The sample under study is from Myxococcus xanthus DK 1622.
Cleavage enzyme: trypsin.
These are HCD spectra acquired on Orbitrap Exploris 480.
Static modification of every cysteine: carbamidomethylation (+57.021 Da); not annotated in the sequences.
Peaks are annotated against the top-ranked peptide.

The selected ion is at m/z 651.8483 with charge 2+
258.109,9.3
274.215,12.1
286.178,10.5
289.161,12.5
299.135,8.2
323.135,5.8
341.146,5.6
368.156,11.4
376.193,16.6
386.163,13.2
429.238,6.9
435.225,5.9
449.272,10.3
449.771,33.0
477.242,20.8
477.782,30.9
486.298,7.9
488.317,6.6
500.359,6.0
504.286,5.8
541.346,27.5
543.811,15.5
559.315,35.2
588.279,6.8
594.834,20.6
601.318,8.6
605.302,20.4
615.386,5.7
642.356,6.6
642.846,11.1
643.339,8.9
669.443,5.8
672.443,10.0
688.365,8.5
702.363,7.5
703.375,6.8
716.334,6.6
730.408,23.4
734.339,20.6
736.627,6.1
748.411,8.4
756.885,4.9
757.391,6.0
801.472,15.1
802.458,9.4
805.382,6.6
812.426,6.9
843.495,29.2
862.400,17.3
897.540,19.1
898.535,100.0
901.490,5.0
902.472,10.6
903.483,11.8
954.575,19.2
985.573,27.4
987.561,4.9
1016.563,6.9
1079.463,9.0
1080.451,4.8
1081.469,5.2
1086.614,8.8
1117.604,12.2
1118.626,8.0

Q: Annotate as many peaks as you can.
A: 500.359 [y4], 615.386 [y5], 730.408 [y6], 843.495 [y7], 486.298 [y8²⁺], 1086.614 [y9], 543.811 [y9²⁺], 601.318 [y10²⁺], 954.575 [y8-NH3], 477.782 [y8-NH3²⁺], 642.846 [p-H2O²⁺], 643.339 [p-NH3²⁺]

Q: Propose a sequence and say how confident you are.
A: TDDKLDDVLLR
ID confidence: confident, 99%
Not ruled out: none found
Likely co-fragmented peptide: MKLTDVLAGCGAEQTSGGR (3+), giving 289.161 [y3], 376.193 [y4], 477.242 [y5], 605.302 [y6], 688.365 [b6], 734.339 [y7], 805.382 [y8], 862.400 [y9]